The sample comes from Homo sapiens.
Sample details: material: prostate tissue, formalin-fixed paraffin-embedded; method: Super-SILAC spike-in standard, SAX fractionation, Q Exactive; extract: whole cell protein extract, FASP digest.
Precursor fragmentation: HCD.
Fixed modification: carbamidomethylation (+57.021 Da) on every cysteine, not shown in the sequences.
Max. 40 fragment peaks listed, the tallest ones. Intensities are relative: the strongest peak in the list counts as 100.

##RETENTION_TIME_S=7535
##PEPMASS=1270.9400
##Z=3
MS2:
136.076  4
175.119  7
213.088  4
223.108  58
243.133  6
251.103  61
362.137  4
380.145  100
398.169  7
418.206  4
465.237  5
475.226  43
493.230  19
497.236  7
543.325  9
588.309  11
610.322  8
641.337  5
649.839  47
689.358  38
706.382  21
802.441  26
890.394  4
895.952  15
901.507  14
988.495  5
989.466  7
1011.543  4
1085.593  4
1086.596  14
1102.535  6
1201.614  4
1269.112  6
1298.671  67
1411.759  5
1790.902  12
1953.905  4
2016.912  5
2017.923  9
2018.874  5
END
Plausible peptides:
#1 LDFEQEM(+15.99)VRAAASSSPERSYELPDGQVITIGNER [probable, 90%]
Elemental formula: C161H256N46O59S; Calculated monoisotopic mass: 3809.8166 Da; Mass error: -4.8 ppm; Matched intensity: 88%; Cleavages seen: 12 of 33; Measured neutral mass: 3809.798 Da; Stretches of unproven order: L1-R18, S19-E21, G25-Q26, N32-E33
Peak assignments:
  136.076 Y immonium
  175.119 y1
  213.088 int PD
  223.108 int SY-CO
  243.133 int EL
  251.103 int SY
  362.137 int SYE-H2O
  380.145 int SYE
  398.169 int PDGQ
  418.206 y3
  475.226 y4
  493.230 int SYEL
  497.236 int PDGQV
  588.309 y5
  610.322 int PDGQVI
  649.839 y12++
  689.358 y6
  706.382 y13++
  802.441 y7
  895.952 y16++
  901.507 y8
  1086.596 y10
  1201.614 y11
  1298.671 y12
  1411.759 y13
  1790.902 y16